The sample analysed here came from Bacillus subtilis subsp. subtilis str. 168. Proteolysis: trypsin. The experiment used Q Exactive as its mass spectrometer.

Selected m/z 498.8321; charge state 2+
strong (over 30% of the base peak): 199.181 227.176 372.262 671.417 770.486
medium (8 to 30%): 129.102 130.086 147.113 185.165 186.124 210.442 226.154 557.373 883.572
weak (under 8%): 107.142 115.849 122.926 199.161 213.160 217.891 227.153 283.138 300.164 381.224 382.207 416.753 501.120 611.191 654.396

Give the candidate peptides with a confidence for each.
ILVNGKPKK 0.99

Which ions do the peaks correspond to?
129.102 is y1-18; 130.086 is y1-17; 147.113 is y1; 185.165 is int(LV-28); 186.124 is int(GK); 199.181 is a2; 213.160 is int(LV); 226.154 is int(KP); 227.176 is b2; 300.164 is int(NGK); 372.262 is y3; 557.373 is y5; 654.396 is y6-17; 671.417 is y6; 770.486 is y7; 883.572 is y8

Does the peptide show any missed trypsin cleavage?
1; cleavage was missed after K8.

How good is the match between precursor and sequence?
Error +0.5 ppm vs. calculated m/z 498.8319.